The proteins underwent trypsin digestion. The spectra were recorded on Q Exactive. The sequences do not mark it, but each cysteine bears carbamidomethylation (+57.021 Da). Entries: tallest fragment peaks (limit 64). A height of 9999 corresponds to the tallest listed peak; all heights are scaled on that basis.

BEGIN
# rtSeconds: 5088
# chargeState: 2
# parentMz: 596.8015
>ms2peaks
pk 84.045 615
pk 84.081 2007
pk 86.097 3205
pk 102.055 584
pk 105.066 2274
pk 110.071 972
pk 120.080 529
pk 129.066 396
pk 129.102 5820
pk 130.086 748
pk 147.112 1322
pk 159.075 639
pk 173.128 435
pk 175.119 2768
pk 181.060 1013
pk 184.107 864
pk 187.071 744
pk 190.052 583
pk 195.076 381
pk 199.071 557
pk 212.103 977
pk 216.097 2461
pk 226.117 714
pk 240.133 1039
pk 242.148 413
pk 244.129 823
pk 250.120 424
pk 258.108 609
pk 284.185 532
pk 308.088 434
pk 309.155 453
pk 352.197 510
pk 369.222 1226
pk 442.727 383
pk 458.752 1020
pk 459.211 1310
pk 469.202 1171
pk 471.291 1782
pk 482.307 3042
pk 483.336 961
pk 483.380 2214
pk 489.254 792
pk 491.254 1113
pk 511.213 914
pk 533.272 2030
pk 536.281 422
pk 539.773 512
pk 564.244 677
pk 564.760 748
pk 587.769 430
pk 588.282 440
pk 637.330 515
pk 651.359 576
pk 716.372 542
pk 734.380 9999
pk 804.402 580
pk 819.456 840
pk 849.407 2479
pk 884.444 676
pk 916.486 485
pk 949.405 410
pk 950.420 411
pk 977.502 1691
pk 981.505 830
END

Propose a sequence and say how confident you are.
SQKDPTFVDR (near certain)

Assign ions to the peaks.
175.119 (y1+), 536.281 (y4+), 637.330 (y5+), 734.380 (y6+), 849.407 (y7+), 977.502 (y8+), 489.254 (y8++), 216.097 (b2+), 716.372 (y6-H2O+), 199.071 (b2-NH3+), 588.282 (p-NH3++), 84.045 (imm. Q-NH3), 84.081 (imm. K-NH3), 120.080 (imm. F)